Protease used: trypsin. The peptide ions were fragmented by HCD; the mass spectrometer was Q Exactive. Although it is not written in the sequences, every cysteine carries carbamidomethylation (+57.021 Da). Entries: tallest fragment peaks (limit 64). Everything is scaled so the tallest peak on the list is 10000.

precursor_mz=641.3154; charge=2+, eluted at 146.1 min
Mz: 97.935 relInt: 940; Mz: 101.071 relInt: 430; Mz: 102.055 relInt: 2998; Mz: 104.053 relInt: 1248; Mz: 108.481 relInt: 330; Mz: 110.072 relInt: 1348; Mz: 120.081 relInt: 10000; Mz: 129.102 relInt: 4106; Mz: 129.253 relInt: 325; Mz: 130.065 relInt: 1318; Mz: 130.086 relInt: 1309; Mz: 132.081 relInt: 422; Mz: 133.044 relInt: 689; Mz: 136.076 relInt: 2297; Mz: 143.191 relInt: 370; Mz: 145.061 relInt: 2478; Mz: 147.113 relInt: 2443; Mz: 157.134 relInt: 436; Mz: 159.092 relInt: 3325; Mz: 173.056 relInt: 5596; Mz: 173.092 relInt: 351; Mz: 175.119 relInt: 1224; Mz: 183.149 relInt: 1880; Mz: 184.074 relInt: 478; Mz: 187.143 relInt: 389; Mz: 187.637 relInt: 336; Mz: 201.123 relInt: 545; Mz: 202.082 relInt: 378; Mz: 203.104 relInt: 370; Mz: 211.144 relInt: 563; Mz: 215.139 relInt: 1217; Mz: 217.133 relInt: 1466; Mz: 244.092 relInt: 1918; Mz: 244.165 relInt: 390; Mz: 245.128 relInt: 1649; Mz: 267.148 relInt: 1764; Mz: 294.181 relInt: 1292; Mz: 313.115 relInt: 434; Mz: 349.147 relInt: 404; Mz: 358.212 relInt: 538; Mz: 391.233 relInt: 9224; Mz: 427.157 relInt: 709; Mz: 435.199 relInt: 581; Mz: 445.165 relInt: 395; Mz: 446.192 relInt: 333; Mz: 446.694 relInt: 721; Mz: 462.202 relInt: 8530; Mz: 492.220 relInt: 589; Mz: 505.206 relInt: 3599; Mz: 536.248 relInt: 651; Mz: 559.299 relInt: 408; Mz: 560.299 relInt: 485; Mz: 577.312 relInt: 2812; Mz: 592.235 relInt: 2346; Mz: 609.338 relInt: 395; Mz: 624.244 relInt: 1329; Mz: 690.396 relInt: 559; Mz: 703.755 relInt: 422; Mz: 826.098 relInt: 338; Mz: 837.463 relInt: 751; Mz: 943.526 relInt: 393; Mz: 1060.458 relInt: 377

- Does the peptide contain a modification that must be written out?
  Yes. The peptide carries the following: carbamylation on the N-terminus.

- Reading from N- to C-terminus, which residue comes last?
  K = lysine.

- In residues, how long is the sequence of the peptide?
  10 amino acid residues.

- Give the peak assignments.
  - 147.113: y1
- 294.181: y2
- 391.233: y3
- 577.312: y4
- 690.396: y5
- 837.463: y6
- 173.056: b1
- 244.092: b2
- 445.165: b4
- 592.235: b5
- 129.102: y1-H2O
- 130.086: y1-NH3
- 559.299: y4-H2O
- 313.115: b3-H2O
- 427.157: b4-H2O
- 145.061: a1
- 202.082: internal-SN
- 217.133: internal-PF-CO
- 245.128: internal-PF
- 349.147: internal-SNF
- 102.055: Imm-E
- 120.081: Imm-F
- 159.092: Imm-W

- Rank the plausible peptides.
  [Carbamyl]-EASNFLWPFK (confidence 0.90)